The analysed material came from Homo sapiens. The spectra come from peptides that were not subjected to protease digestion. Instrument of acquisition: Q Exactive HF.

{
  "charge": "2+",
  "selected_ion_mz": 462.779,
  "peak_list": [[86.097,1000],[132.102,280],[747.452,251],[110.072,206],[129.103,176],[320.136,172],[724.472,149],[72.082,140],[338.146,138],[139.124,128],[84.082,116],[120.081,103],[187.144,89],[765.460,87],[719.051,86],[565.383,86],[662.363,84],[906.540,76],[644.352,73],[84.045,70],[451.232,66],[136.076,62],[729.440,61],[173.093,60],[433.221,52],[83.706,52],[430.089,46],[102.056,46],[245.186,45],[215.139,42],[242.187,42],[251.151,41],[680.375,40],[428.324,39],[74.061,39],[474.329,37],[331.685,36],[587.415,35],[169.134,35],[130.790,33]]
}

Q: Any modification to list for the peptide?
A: No, nothing to report.

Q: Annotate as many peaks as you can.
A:
132.102	y1 +L
245.186	y2 +I
474.329	y4 +KT
587.415	y5 +L
724.472	y6 +H
338.146	b3 +EAH
451.232	b4 +L
680.375	b6 +KT
320.136	b3-H2O
433.221	b4-H2O
662.363	b6-H2O
331.685	b6-H2O^2+
102.056	a1
173.093	a2
187.144	TI-CO internal
215.139	TI internal
242.187	LK internal
251.151	HL internal
74.061	T immonium
84.045	E-H2O immonium
84.082	K-NH3 immonium
86.097	L/I immonium
110.072	H immonium

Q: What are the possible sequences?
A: EAHLKTIL (confidence 99%)